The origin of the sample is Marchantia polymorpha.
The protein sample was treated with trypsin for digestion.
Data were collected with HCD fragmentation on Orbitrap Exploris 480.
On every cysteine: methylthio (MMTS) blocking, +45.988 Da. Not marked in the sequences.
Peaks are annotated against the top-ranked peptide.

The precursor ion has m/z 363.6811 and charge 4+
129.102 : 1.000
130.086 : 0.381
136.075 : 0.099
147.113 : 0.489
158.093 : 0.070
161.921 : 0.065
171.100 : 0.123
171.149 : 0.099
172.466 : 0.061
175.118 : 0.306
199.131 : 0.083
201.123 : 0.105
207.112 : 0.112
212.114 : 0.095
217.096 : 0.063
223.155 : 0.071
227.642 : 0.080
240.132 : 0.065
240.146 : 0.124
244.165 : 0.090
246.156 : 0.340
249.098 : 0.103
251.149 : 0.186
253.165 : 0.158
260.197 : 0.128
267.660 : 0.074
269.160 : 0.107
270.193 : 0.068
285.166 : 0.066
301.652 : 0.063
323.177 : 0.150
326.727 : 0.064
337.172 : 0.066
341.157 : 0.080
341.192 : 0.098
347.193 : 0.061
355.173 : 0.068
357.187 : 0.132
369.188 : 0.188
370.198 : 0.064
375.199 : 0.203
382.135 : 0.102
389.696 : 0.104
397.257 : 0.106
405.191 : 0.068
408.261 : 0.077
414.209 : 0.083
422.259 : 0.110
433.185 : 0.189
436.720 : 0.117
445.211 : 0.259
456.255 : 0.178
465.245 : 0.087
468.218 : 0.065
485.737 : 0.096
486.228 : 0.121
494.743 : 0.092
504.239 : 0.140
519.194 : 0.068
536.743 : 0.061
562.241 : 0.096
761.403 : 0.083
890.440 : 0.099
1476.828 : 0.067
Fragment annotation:
m/z 129.10: y1-18
m/z 147.11: y1
m/z 130.09: y1-17
m/z 445.21: y7-17^2
m/z 433.19: b3
m/z 369.19: b3-64
m/z 323.18: y5-18^2
m/z 260.20: y2
m/z 240.15: b2-64
m/z 397.26: y3
m/z 389.70: y6^2
m/z 382.14: DEH internal
m/z 199.13: y3^2
m/z 267.66: y4^2
m/z 519.19: DEHH internal
m/z 405.19: a3
m/z 217.10: b3^2
Peptide: M[Oxidation]RELQDEHHLK
Estimated confidence: very high, 99%
Could also be: none
PTMs: oxidation on M1
Formula: C60H98N20O20S
Calculated mass: 1450.6987 Da
Mass error: -2.3 ppm
Explained intensity: 42%
Bonds covered: 6 of 10
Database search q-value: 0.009
Protein's organism: Marchantia polymorpha